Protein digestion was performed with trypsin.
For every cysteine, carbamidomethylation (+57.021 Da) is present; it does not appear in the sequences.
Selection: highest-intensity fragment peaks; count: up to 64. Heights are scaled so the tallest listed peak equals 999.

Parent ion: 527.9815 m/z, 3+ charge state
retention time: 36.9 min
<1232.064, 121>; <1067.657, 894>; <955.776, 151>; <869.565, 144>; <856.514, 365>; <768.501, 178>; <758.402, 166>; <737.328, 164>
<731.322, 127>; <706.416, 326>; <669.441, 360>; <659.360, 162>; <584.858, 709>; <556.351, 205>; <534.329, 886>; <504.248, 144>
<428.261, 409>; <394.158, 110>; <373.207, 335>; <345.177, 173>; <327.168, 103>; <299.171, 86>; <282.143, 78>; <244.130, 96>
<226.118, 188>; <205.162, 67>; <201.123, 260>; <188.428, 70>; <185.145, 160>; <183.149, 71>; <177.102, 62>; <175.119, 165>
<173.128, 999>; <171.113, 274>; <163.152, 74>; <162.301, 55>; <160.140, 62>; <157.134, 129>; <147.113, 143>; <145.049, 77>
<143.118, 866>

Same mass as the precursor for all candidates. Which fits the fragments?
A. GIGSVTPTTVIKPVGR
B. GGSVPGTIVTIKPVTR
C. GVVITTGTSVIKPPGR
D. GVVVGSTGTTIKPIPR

Choice A (GIGSVTPTTVIKPVGR). Matched fragment ions of the b and y series: 11 for A, 1 for B, 1 for C and 2 for D.

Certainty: almost certain, 99%
Peaks accounted for: a2 at 143.118; b2 at 171.113; int. VT-CO at 173.128; y1 at 175.119; int. VT at 201.123; int. GSV-H2O at 226.118; int. GSV at 244.130; int. GSVT at 345.177; y4 at 428.261; y10++ at 534.329; y5 at 556.351; y11++ at 584.858; y6 at 669.441; y14++ at 706.416; y7 at 768.501; y8 at 869.565; y10 at 1067.657